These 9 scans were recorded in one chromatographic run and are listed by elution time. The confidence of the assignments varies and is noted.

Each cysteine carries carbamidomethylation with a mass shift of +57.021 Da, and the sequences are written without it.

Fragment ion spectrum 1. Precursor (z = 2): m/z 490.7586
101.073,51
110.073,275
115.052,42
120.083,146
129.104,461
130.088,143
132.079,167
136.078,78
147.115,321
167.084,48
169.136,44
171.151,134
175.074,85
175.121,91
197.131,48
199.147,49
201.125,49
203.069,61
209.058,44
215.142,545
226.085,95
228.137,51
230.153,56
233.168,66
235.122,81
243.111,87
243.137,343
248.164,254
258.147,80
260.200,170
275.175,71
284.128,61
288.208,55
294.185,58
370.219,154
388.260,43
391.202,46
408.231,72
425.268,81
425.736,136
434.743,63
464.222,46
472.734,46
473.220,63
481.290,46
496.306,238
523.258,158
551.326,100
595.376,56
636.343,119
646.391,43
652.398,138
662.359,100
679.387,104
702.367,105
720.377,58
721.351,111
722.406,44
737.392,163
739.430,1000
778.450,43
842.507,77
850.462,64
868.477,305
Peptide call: NQTIDNFK picked at isotope +1
Assignment confidence: good, 90%
Intensity explained: 23%; Taxon: Carnobacterium divergens; Precursor neutral mass: 979.503 Da (M+1 peak)
Assigned peaks:
101.073,51 imm(Q)
110.073,275 unknown
115.052,42 unknown
120.083,146 imm(F)
129.104,461 y1-H2O
130.088,143 y1-NH3
132.079,167 unknown
136.078,78 unknown
147.115,321 y1
167.084,48 unknown
169.136,44 unknown
171.151,134 unknown
175.074,85 unknown
175.121,91 unknown
197.131,48 unknown
199.147,49 unknown
201.125,49 unknown
203.069,61 unknown
209.058,44 unknown
215.142,545 unknown
226.085,95 b2-NH3
228.137,51 unknown
230.153,56 unknown
233.168,66 unknown
235.122,81 unknown
243.111,87 b2
243.137,343 unknown
248.164,254 unknown
258.147,80 unknown
260.200,170 unknown
275.175,71 unknown
284.128,61 unknown
288.208,55 unknown
294.185,58 y2
370.219,154 unknown
388.260,43 unknown
391.202,46 y3-NH3
408.231,72 y3
425.268,81 unknown
425.736,136 unknown
434.743,63 unknown
464.222,46 unknown
472.734,46 unknown
473.220,63 unknown
481.290,46 unknown
496.306,238 unknown
523.258,158 y4
551.326,100 unknown
595.376,56 unknown
636.343,119 y5
646.391,43 unknown
652.398,138 unknown
662.359,100 unknown
679.387,104 unknown
702.367,105 unknown
720.377,58 unknown
721.351,111 unknown
722.406,44 unknown
737.392,163 y6
739.430,1000 unknown
778.450,43 unknown
842.507,77 unknown
850.462,64 unknown
868.477,305 unknown

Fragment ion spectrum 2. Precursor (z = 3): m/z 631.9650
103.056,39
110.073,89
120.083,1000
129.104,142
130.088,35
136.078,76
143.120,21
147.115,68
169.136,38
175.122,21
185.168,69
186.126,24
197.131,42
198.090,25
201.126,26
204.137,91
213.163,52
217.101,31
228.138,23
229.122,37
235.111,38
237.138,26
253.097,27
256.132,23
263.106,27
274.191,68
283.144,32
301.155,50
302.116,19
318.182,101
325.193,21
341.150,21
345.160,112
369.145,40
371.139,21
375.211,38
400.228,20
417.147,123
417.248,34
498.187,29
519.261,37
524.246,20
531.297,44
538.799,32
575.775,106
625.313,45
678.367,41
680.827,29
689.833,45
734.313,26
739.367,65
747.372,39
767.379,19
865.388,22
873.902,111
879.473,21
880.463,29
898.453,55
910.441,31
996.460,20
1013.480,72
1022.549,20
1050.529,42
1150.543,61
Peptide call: FDGD(-18.01)VEVHDGYFNVNGK
Assignment confidence: fair, 70%
Next best: FD(-18.01)GDVEVHDGYFNVNGK, speculative, 15%
The doubt is over which residue is modified.
Taxon: Carnobacterium divergens; Precursor neutral mass: 1892.873 Da
Assigned peaks for the leading candidate:
103.056,39 unknown
110.073,89 imm(H)
120.083,1000 imm(F)
129.104,142 y1-H2O
130.088,35 y1-NH3
136.078,76 imm(Y)
143.120,21 unknown
147.115,68 y1
169.136,38 unknown
175.122,21 unknown
185.168,69 unknown
186.126,24 y2-H2O
197.131,42 unknown
198.090,25 unknown
201.126,26 internal VE-CO
204.137,91 y2
213.163,52 unknown
217.101,31 unknown
228.138,23 unknown
229.122,37 internal VE
235.111,38 a2
237.138,26 internal VH
253.097,27 internal HD
256.132,23 unknown
263.106,27 b2
274.191,68 unknown
283.144,32 unknown
301.155,50 y3-NH3
302.116,19 b3-H2O
318.182,101 y3
325.193,21 unknown
341.150,21 unknown
345.160,112 unknown
369.145,40 internal DGD(-18.01)V
371.139,21 unknown
375.211,38 unknown
400.228,20 y4-NH3
417.147,123 b4
417.248,34 y4
498.187,29 unknown
519.261,37 unknown
524.246,20 unknown
531.297,44 y5
538.799,32 unknown
575.775,106 y10++
625.313,45 y11++
678.367,41 y6
680.827,29 y12-H2O++
689.833,45 y12++
734.313,26 unknown
739.367,65 y13++
747.372,39 unknown
767.379,19 unknown
865.388,22 y16-NH3++
873.902,111 y16++
879.473,21 unknown
880.463,29 unknown
898.453,55 y8
910.441,31 unknown
996.460,20 y9-NH3
1013.480,72 y9
1022.549,20 unknown
1050.529,42 unknown
1150.543,61 y10

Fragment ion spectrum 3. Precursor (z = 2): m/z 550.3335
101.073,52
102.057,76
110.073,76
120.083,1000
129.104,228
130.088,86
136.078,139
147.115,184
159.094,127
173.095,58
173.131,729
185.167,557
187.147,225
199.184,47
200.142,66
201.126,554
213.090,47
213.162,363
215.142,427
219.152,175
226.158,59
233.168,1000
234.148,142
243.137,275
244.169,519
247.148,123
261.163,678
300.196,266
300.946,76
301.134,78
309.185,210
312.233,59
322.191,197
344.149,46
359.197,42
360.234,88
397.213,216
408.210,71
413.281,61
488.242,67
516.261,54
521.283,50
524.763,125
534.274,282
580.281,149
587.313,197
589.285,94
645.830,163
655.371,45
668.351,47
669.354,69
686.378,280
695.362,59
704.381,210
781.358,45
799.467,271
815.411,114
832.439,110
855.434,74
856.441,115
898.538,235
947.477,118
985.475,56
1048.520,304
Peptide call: SIVLVVEDPK picked at isotope +1
Assignment confidence: firm, 99%
Intensity explained: 32%; Taxon: Carnobacterium divergens; Precursor neutral mass: 1098.652 Da (M+1 peak)
Assigned peaks:
101.073,52 unknown
102.057,76 imm(E)
110.073,76 unknown
120.083,1000 unknown
129.104,228 y1-H2O
130.088,86 y1-NH3
136.078,139 unknown
147.115,184 y1
159.094,127 unknown
173.095,58 unknown
173.131,729 a2
185.167,557 unknown
187.147,225 unknown
199.184,47 unknown
200.142,66 unknown
201.126,554 b2
213.090,47 unknown
213.162,363 unknown
215.142,427 unknown
219.152,175 unknown
226.158,59 y2-H2O
233.168,1000 unknown
234.148,142 unknown
243.137,275 unknown
244.169,519 y2
247.148,123 unknown
261.163,678 unknown
300.196,266 b3
300.946,76 unknown
301.134,78 unknown
309.185,210 unknown
312.233,59 internal VLV
322.191,197 unknown
344.149,46 internal VED
359.197,42 y3
360.234,88 unknown
397.213,216 unknown
408.210,71 unknown
413.281,61 b4
488.242,67 y4
516.261,54 unknown
521.283,50 unknown
524.763,125 unknown
534.274,282 unknown
580.281,149 unknown
587.313,197 y5
589.285,94 unknown
645.830,163 unknown
655.371,45 unknown
668.351,47 unknown
669.354,69 y6-NH3
686.378,280 y6
695.362,59 unknown
704.381,210 unknown
781.358,45 unknown
799.467,271 y7
815.411,114 unknown
832.439,110 unknown
855.434,74 unknown
856.441,115 unknown
898.538,235 y8
947.477,118 unknown
985.475,56 unknown
1048.520,304 unknown

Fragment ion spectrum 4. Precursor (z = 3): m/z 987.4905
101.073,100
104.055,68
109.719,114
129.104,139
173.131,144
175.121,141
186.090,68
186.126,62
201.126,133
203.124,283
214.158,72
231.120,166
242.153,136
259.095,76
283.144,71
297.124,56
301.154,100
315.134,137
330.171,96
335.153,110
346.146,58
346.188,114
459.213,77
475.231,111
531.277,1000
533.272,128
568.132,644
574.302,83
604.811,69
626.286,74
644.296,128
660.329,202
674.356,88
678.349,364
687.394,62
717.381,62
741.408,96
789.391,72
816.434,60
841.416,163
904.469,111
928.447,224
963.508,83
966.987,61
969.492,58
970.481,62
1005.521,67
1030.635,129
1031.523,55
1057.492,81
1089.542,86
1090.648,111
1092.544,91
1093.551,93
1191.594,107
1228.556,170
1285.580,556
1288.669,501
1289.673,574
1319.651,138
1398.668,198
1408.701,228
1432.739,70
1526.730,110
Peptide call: MVDGKPIYTGEQIQIGGNESYFPVCR picked at isotope +2
Assignment confidence: firm, 99%
Intensity explained: 52%; Taxon: Carnobacterium divergens; Precursor neutral mass: 2959.450 Da (M+2 peak)
Assigned peaks:
101.073,100 imm(Q)
104.055,68 imm(M)
109.719,114 unknown
129.104,139 unknown
173.131,144 unknown
175.121,141 y1
186.090,68 unknown
186.126,62 internal GK
201.126,133 unknown
203.124,283 a2
214.158,72 internal QI-CO
231.120,166 b2
242.153,136 internal QI
259.095,76 unknown
283.144,71 unknown
297.124,56 internal GEQ-H2O
301.154,100 internal DGK
315.134,137 internal GEQ
330.171,96 unknown
335.153,110 y2
346.146,58 b3
346.188,114 unknown
459.213,77 unknown
475.231,111 unknown
531.277,1000 y4
533.272,128 unknown
568.132,644 unknown
574.302,83 unknown
604.811,69 unknown
626.286,74 unknown
644.296,128 unknown
660.329,202 b12++
674.356,88 unknown
678.349,364 y5
687.394,62 unknown
717.381,62 unknown
741.408,96 b7
789.391,72 unknown
816.434,60 unknown
841.416,163 y6
904.469,111 b8
928.447,224 y7
963.508,83 unknown
966.987,61 unknown
969.492,58 unknown
970.481,62 unknown
1005.521,67 b9
1030.635,129 unknown
1031.523,55 unknown
1057.492,81 y8
1089.542,86 unknown
1090.648,111 unknown
1092.544,91 unknown
1093.551,93 unknown
1191.594,107 b11
1228.556,170 y10
1285.580,556 y11
1288.669,501 unknown
1289.673,574 unknown
1319.651,138 b12
1398.668,198 y12
1408.701,228 unknown
1432.739,70 b13
1526.730,110 y13

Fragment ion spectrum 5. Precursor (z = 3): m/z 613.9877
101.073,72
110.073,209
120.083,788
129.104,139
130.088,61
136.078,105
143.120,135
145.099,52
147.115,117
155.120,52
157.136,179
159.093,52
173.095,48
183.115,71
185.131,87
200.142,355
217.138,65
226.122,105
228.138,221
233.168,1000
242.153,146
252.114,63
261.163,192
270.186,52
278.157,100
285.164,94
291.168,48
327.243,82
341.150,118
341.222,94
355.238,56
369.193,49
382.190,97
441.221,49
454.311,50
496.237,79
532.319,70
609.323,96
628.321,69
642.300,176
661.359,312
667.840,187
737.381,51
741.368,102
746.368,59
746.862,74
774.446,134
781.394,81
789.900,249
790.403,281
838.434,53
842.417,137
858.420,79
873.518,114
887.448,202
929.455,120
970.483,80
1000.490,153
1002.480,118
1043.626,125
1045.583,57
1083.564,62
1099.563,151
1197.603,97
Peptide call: FIPFHNLQTVSNYMK picked at isotope +1
Assignment confidence: firm, 99%
Intensity explained: 61%; Taxon: Carnobacterium divergens; Precursor neutral mass: 1838.941 Da (M+1 peak)
Assigned peaks:
101.073,72 imm(Q)
110.073,209 imm(H)
120.083,788 imm(F)
129.104,139 y1-H2O
130.088,61 y1-NH3
136.078,105 imm(Y)
143.120,135 unknown
145.099,52 unknown
147.115,117 y1
155.120,52 unknown
157.136,179 unknown
159.093,52 unknown
173.095,48 unknown
183.115,71 unknown
185.131,87 unknown
200.142,355 internal NL-CO
217.138,65 unknown
226.122,105 unknown
228.138,221 internal NL
233.168,1000 a2
242.153,146 internal LQ
252.114,63 internal HN
261.163,192 b2
270.186,52 unknown
278.157,100 y2
285.164,94 unknown
291.168,48 unknown
327.243,82 unknown
341.150,118 unknown
341.222,94 unknown
355.238,56 unknown
369.193,49 unknown
382.190,97 internal PFH
441.221,49 y3
454.311,50 unknown
496.237,79 internal PFHN
532.319,70 unknown
609.323,96 internal PFHNL
628.321,69 unknown
642.300,176 y5
661.359,312 unknown
667.840,187 y11++
737.381,51 internal PFHNLQ
741.368,102 y6
746.368,59 unknown
746.862,74 unknown
774.446,134 unknown
781.394,81 unknown
789.900,249 y13++
790.403,281 y13++ M+1
838.434,53 unknown
842.417,137 y7
858.420,79 unknown
873.518,114 unknown
887.448,202 unknown
929.455,120 unknown
970.483,80 y8
1000.490,153 unknown
1002.480,118 unknown
1043.626,125 unknown
1045.583,57 unknown
1083.564,62 y9
1099.563,151 unknown
1197.603,97 y10

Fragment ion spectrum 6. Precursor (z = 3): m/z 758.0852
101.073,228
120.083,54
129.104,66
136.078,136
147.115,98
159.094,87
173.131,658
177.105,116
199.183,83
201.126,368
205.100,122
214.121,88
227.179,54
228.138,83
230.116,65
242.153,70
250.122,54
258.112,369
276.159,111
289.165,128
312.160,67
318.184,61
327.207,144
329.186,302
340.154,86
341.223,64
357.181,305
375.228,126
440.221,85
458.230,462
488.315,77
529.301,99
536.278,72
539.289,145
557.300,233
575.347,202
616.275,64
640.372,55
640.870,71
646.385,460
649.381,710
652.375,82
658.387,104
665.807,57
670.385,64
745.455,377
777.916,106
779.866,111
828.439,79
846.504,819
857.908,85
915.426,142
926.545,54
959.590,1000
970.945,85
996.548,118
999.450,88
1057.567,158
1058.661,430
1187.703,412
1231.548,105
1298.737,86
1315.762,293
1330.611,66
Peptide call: no reliable match
Precursor neutral mass: 2271.234 Da

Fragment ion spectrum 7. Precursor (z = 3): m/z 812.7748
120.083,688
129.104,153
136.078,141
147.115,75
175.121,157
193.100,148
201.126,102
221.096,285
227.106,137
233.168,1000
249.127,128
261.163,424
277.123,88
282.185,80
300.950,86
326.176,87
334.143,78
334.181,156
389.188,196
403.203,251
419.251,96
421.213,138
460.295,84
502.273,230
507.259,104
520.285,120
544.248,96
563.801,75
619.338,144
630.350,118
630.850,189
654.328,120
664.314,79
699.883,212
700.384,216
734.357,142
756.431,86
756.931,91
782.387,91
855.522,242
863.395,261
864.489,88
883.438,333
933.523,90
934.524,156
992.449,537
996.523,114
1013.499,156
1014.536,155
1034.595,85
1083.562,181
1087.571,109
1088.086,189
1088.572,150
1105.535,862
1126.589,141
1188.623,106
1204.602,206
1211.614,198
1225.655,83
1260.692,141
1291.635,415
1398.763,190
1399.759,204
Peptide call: FIFGETLDLPIAM(+15.99)DPAQVANKK picked at isotope +2
Assignment confidence: good, 90%
Intensity explained: 34%; Precursor neutral mass: 2435.303 Da (M+2 peak)
Assigned peaks:
120.083,688 imm(F)
129.104,153 y1-H2O
136.078,141 unknown
147.115,75 y1
175.121,157 unknown
193.100,148 unknown
201.126,102 unknown
221.096,285 unknown
227.106,137 unknown
233.168,1000 a2
249.127,128 unknown
261.163,424 b2
277.123,88 unknown
282.185,80 internal PIA
300.950,86 unknown
326.176,87 internal DLP
334.143,78 internal FGE
334.181,156 unknown
389.188,196 unknown
403.203,251 unknown
419.251,96 unknown
421.213,138 unknown
460.295,84 y4
502.273,230 unknown
507.259,104 unknown
520.285,120 unknown
544.248,96 internal PIAM(+15.99)D
563.801,75 unknown
619.338,144 unknown
630.350,118 unknown
630.850,189 unknown
654.328,120 unknown
664.314,79 unknown
699.883,212 y13++
700.384,216 y13++ M+1
734.357,142 unknown
756.431,86 y14++
756.931,91 y14++ M+1
782.387,91 unknown
855.522,242 y8
863.395,261 unknown
864.489,88 unknown
883.438,333 unknown
933.523,90 unknown
934.524,156 unknown
992.449,537 unknown
996.523,114 unknown
1013.499,156 unknown
1014.536,155 unknown
1034.595,85 unknown
1083.562,181 unknown
1087.571,109 y20++
1088.086,189 unknown
1088.572,150 unknown
1105.535,862 unknown
1126.589,141 unknown
1188.623,106 y11
1204.602,206 unknown
1211.614,198 unknown
1225.655,83 unknown
1260.692,141 unknown
1291.635,415 unknown
1398.763,190 y13
1399.759,204 y13 M+1

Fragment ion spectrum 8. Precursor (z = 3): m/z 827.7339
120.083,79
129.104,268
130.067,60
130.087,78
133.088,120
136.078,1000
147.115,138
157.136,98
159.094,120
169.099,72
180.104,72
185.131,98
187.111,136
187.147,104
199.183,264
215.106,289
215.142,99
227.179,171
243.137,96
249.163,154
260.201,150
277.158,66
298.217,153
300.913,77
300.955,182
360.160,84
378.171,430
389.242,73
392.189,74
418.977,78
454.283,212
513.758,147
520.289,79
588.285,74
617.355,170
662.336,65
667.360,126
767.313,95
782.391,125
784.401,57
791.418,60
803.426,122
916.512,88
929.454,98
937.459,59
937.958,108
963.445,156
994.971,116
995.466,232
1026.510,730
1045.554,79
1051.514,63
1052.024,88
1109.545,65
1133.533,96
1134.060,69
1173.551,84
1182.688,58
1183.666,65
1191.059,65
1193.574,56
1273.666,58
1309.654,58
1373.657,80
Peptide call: VDYLDGEKWSLM(+15.99)PFDFMELK picked at isotope +2
Assignment confidence: firm, 99%
Intensity explained: 66%; Taxon: Carnobacterium divergens; Precursor neutral mass: 2480.180 Da (M+2 peak)
Assigned peaks:
120.083,79 imm(F)
129.104,268 y1-H2O
130.067,60 unknown
130.087,78 y1-NH3
133.088,120 unknown
136.078,1000 imm(Y)
147.115,138 y1
157.136,98 unknown
159.094,120 imm(W)
169.099,72 unknown
180.104,72 unknown
185.131,98 unknown
187.111,136 a2
187.147,104 unknown
199.183,264 unknown
215.106,289 b2
215.142,99 internal EL-CO
227.179,171 unknown
243.137,96 internal EL
249.163,154 internal YL-CO
260.201,150 y2
277.158,66 internal YL
298.217,153 unknown
300.913,77 unknown
300.955,182 unknown
360.160,84 b3-H2O
378.171,430 b3
389.242,73 y3
392.189,74 internal DYL
418.977,78 unknown
454.283,212 unknown
513.758,147 y8++
520.289,79 y4
588.285,74 b5-H2O
617.355,170 unknown
662.336,65 unknown
667.360,126 y5
767.313,95 internal PFDFME
782.391,125 y6
784.401,57 unknown
791.418,60 unknown
803.426,122 unknown
916.512,88 unknown
929.454,98 y7
937.459,59 y15++
937.958,108 y15++ M+1
963.445,156 unknown
994.971,116 y16++
995.466,232 y16++ M+1
1026.510,730 y8
1045.554,79 unknown
1051.514,63 y17++
1052.024,88 y17++ M+1
1109.545,65 y9-CH4SO
1133.533,96 unknown
1134.060,69 unknown
1173.551,84 y9
1182.688,58 unknown
1183.666,65 unknown
1191.059,65 unknown
1193.574,56 b10
1273.666,58 unknown
1309.654,58 unknown
1373.657,80 y11

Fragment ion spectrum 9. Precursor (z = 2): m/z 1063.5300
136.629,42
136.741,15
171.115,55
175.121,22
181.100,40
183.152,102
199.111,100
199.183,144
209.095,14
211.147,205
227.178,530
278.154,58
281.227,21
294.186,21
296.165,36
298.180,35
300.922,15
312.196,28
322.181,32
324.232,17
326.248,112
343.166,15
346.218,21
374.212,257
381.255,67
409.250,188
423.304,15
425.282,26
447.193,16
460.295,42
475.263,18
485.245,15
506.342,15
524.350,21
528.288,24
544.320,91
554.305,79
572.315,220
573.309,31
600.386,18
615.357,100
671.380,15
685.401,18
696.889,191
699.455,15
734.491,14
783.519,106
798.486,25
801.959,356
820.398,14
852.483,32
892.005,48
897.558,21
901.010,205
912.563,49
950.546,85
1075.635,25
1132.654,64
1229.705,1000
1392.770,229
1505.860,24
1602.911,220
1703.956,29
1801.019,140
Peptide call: unassigned
Precursor neutral mass: 2125.045 Da

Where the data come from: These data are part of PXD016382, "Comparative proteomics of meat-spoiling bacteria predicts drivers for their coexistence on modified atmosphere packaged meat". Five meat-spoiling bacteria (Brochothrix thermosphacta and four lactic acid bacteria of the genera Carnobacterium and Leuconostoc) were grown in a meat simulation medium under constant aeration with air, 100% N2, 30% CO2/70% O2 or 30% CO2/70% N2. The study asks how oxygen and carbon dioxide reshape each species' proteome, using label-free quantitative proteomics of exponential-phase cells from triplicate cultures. Sample details: material: bacterial cells; medium: meat simulation medium; time: exponential growth phase. Proteolytic enzyme: trypsin. These are HCD spectra acquired on Q Exactive HF-X.